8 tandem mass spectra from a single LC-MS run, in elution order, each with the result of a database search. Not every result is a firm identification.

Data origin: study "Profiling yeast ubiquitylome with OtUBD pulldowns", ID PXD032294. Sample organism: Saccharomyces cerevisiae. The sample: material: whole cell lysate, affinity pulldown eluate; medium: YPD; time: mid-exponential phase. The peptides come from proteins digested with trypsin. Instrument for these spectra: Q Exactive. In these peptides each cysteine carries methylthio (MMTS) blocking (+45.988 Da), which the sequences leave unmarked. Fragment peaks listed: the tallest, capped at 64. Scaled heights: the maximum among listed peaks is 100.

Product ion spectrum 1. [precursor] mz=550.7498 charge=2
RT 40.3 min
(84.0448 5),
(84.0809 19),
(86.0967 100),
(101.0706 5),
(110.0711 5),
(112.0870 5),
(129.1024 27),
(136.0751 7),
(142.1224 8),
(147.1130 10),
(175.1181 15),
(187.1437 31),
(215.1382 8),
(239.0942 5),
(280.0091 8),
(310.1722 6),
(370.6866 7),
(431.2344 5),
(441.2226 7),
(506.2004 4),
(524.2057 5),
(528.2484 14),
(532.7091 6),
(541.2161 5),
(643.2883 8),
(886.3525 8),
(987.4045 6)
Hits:
* ITNEN[Deamidated]SMYK [0.55]
* ITN[Deamidated]ENSMYK [0.45]
Too few site-determining ions to place the modification firmly.
Fragment ions (top candidate):
- imm L/I, 86.10
- a(2)+, 187.14
- y(1)-H2O+, 129.10
- imm K-NH3, 84.08
- y(4)+, 528.25
- y(1)+, 147.11
- y(7)+, 886.35
- b(2)+, 215.14
- y(5)+, 643.29
- imm Y, 136.08
- y(3)+, 441.22
- y(8)+, 987.40
- y(2)+, 310.17
- imm E-H2O, 84.04

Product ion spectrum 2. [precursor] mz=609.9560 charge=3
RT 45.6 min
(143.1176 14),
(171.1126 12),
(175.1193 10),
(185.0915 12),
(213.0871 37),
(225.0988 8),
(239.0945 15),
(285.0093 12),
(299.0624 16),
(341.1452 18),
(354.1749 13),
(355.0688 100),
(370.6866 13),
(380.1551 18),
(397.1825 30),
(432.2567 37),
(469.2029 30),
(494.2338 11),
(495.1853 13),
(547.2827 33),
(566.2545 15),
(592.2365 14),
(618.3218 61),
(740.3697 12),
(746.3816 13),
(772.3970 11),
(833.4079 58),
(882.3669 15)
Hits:
* SHNSSPTNGLSQAN[Deamidated]GTVR [0.90]
Fragment ions:
- y(6)+, 618.32
- y(8)+, 833.41
- y(4)+, 432.26
- y(5)+, 547.28
- b(9)+, 882.37
- int GL-CO, 143.12
- y(7)+, 746.38
- int GL, 171.11
- int SP, 185.09
- y(1)+, 175.12
- b(2)+, 225.10

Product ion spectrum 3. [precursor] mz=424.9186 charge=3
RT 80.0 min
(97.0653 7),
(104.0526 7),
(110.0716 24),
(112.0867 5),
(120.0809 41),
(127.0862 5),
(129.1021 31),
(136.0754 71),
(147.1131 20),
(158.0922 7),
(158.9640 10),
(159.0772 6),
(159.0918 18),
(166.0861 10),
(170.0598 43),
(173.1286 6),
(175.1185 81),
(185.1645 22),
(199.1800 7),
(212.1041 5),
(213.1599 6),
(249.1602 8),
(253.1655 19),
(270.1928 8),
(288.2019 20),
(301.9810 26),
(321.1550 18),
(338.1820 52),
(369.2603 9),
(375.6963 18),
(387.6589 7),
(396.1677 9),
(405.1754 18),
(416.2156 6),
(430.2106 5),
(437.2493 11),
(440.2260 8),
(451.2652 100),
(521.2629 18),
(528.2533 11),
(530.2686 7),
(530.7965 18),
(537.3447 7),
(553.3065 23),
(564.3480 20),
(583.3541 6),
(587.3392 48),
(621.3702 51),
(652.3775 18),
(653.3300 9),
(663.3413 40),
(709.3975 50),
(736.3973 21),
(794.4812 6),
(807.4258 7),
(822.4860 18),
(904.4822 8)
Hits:
* VLRPAN[Deamidated]GLIYR [0.99]
Fragment ions:
- y(3)+, 451.27
- y(1)+, 175.12
- imm Y, 136.08
- y(2)+, 338.18
- y(5)+, 621.37
- b(7)+, 709.40
- y(10)++, 587.34
- a(2)+, 185.16
- y(6)+, 736.40
- y(4)+, 564.35
- b(6)+, 652.38
- y(2)-NH3+, 321.16
- y(9)++, 530.80
- b(8)+, 822.49
- b(3)+, 369.26
- y(8)+, 904.48
- int LR, 270.19
- int RPAN[Deamidated], 440.23
- y(7)+, 807.43
- b(5)+, 537.34
- y(1)-NH3+, 158.09
- b(2)+, 213.16
- a(8)+, 794.48
- imm R-NH3, 112.09

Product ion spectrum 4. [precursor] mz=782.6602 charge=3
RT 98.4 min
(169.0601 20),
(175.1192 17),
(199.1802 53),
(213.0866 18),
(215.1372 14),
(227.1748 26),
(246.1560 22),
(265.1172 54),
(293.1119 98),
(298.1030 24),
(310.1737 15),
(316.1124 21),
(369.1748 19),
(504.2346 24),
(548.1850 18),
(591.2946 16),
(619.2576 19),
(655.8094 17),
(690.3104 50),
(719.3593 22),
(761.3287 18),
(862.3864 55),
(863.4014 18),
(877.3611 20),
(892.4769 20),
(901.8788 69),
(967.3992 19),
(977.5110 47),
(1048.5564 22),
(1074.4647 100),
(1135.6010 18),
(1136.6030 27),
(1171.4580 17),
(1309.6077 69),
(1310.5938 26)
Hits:
* EGEVEPVDMYTPDTAADEEAR + a sodium ion in place of a proton (+21.982 Da) (site open) [0.90]
Fragment ions:
- y(10)+, 1074.46
- y(16)++, 901.88
- y(8)+, 862.39
- int YT, 265.12
- y(6)+, 690.31
- b(3)-H2O+, 298.10
- y(4)+, 504.23
- y(2)+, 246.16
- b(3)+, 316.11
- b(2)-H2O+, 169.06
- b(8)+, 877.36
- y(5)+, 619.26
- int PD, 213.09
- y(7)+, 761.33
- y(1)+, 175.12
- b(10)+, 1171.46

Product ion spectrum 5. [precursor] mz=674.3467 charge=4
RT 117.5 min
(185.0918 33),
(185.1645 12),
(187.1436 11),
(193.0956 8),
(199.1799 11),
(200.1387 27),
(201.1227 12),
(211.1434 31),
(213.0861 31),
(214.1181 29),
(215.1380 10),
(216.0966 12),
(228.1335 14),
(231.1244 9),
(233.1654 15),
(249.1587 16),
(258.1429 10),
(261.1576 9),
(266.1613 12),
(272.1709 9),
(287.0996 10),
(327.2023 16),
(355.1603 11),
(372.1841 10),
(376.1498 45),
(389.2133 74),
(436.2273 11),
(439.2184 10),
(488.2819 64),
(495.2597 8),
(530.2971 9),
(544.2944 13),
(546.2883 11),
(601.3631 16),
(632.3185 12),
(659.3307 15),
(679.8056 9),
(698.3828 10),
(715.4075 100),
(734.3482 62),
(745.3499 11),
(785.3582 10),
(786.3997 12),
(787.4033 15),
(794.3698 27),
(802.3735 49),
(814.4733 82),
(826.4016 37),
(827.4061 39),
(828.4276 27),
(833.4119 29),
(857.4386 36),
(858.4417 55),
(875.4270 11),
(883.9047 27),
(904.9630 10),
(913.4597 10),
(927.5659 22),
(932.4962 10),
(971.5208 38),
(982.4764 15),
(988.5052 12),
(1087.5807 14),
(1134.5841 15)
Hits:
* KHFDQQKELYGDNYLVNLVNQK via the M+1 peak [0.90]
Fragment ions:
- y(6)+, 715.41
- y(7)+, 814.47
- y(3)+, 389.21
- y(4)+, 488.28
- b(13)++, 802.37
- b(14)++, 883.90
- y(8)+, 927.57
- int LVN, 327.20
- y(5)+, 601.36
- b(10)++, 659.33
- b(2)+, 266.16
- b(12)++, 745.35
- y(2)-NH3+, 258.14
- int GDN, 287.10
- y(6)-NH3+, 698.38
- y(3)-NH3+, 372.18

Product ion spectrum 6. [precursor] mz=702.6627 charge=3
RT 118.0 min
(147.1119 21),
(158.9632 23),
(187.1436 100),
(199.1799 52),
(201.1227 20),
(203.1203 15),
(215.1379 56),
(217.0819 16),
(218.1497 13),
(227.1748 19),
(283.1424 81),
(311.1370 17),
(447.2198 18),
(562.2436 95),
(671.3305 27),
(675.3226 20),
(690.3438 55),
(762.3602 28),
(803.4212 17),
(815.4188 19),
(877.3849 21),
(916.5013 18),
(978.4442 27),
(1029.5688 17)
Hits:
* FYPGTLSSFQTDSIN[Deamidated]NDAK [0.90]
* FYPGTLSSFQTDSINN[Deamidated]DAK [0.10]
Too few site-determining ions to place the modification firmly.
Fragment ions (top candidate):
- int TL-CO, 187.14
- y(5)+, 562.24
- a(2)+, 283.14
- int TL, 215.14
- y(7)+, 762.36
- y(9)+, 978.44
- y(1)+, 147.11
- y(8)+, 877.38
- y(6)+, 675.32
- y(2)-NH3+, 201.12
- y(4)+, 447.22
- b(2)+, 311.14
- int TD, 217.08
- y(2)+, 218.15

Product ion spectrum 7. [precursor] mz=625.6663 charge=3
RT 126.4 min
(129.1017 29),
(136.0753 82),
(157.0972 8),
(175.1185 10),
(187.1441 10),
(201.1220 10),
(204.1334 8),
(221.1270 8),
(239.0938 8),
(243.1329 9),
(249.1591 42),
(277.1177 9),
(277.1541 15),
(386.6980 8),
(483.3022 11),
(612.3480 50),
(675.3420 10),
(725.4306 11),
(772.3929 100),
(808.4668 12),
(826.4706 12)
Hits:
* RGGVLEITFEPSGLEGGR via the M+1 peak [0.90]
Fragment ions:
- y(8)+, 772.39
- b(6)+, 612.35
- int GV-CO, 129.10
- b(8)-H2O+, 808.47
- b(8)+, 826.47
- b(7)+, 725.43
- b(5)+, 483.30
- y(1)+, 175.12
- y(7)+, 675.34
- int LE, 243.13
- int FE, 277.12
- y(8)++, 386.70
- int GV, 157.10

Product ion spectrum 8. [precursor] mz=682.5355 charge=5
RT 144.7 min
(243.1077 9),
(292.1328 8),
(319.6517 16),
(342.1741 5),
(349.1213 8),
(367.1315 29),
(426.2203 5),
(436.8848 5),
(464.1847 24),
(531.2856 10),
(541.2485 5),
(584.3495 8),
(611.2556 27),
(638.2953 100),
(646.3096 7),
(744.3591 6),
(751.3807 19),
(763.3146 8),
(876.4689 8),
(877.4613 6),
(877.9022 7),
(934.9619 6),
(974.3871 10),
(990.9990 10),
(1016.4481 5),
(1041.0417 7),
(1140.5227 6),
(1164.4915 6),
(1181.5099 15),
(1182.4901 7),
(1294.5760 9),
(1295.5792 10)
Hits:
* HDNPFFTDLNQVLIEDELKNHDKN[Deamidated]ELNR [0.75]
* HDNPFFTDLNQVLIEDELKNHDKNELN[Deamidated]R [0.10]
Too few site-determining ions to place the modification firmly.
Fragment ions (top candidate):
- b(3)+, 367.13
- b(5)+, 611.26
- b(4)+, 464.18
- b(8)+, 974.39
- y(16)++, 991.00
- y(4)+, 531.29
- b(3)-H2O+, 349.12
- y(5)+, 646.31
- y(14)++, 877.90
- y(9)+, 1140.52
- int NQV, 342.17